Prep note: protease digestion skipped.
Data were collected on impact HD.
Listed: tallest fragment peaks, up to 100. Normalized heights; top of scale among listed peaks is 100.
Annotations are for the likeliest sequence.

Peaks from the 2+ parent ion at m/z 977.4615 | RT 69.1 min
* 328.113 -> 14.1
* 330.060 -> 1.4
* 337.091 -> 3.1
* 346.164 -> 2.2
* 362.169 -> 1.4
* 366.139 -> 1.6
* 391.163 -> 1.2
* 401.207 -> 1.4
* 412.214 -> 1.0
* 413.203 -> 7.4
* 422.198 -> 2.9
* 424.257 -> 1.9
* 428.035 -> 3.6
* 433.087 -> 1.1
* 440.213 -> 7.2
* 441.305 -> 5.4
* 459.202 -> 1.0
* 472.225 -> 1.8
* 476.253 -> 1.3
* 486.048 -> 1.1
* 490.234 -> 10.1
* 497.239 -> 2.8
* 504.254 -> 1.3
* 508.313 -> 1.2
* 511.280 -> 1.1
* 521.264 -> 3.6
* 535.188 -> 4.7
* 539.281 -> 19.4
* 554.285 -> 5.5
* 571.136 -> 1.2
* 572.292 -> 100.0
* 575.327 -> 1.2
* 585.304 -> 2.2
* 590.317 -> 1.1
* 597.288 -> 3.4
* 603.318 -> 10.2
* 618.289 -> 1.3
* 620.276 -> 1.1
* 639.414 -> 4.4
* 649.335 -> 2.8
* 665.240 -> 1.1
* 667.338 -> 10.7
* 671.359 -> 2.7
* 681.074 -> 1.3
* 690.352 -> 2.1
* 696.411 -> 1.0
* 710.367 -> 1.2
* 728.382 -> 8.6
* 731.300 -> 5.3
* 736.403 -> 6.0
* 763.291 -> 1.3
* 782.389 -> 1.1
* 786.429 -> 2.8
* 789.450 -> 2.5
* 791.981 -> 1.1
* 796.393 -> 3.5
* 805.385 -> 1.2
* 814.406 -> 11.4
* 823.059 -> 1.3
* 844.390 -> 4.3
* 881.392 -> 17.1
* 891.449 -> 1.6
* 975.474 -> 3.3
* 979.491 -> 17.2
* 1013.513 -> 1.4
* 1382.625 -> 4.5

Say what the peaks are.
y5: 572.29
y6: 671.36
y7: 728.38
y8: 891.45
b4: 391.16
b5: 490.23
b6: 603.32
b7: 690.35
b8: 805.39
b14: 1382.63
y5-H2O: 554.29
y7-H2O: 710.37
b5-H2O: 472.23
b6-H2O: 585.30
b9-H2O: 844.39
int PDD: 328.11

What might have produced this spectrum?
{"VSM(ox)GVISDGNSYGVPDDLL": 0.99}